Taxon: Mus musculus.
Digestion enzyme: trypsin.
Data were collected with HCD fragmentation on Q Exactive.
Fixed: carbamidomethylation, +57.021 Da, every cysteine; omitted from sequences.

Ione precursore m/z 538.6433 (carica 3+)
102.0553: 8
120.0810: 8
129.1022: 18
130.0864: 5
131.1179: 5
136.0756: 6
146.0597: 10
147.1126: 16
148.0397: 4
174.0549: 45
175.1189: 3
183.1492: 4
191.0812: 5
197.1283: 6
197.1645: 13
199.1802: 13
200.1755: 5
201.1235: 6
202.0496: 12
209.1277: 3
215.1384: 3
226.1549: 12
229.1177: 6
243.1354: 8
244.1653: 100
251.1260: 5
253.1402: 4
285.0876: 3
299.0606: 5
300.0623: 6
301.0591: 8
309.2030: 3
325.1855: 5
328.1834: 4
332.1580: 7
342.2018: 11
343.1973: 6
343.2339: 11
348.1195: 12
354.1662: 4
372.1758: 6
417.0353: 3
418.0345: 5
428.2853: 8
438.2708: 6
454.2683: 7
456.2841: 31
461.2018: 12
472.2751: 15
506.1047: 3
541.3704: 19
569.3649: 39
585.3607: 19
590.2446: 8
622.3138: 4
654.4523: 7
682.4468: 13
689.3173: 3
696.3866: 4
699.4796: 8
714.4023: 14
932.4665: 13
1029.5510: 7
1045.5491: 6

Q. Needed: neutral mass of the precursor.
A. Multiplying (m/z − 1.00728) by 3 gives a neutral mass of 1612.908 Da.

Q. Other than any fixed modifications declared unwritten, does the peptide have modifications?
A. Yes, modified as follows: dioxidation on W7.

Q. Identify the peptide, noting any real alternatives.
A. KVDLIIW[Dioxidation]EIEVPK
Probability: 90%

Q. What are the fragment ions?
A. 244.1653 is y(2); 569.3649 is b(5); 456.2841 is b(4); 541.3704 is a(5); 585.3607 is y(5); 129.1022 is y(1)-H2O; 147.1126 is y(1); 472.2751 is y(4); 714.4023 is y(6); 932.4665 is y(7); 682.4468 is b(6); 461.2018 is int(IW[Dioxidation]E); 348.1195 is int(W[Dioxidation]E); 226.1549 is y(2)-H2O; 343.2339 is y(3); 342.2018 is int(DLI); 428.2853 is a(4); 243.1354 is int(EI); 102.0553 is immonium E; 590.2446 is int(W[Dioxidation]EIE); 332.1580 is int(IW[Dioxidation]); 654.4523 is a(6); 454.2683 is y(4)-H2O; 1029.5510 is b(8); 197.1283 is int(VP); 343.1973 is b(3); 438.2708 is b(4)-H2O; 372.1758 is int(EIE); 201.1235 is int(DL-CO); 229.1177 is int(DL); 1045.5491 is y(8); 130.0864 is y(1)-NH3; 200.1755 is a(2); 325.1855 is b(3)-H2O; 696.3866 is y(6)-H2O; 328.1834 is int(VDL); 354.1662 is int(EIE-H2O); 215.1384 is int(EI-CO)

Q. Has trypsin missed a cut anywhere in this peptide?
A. 1 found, after K1.

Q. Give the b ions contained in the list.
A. b3, b4, b5, b6 and b8.

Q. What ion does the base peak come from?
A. m/z 244.1653 is y(2): the last 2 residues (PK), charge 1+.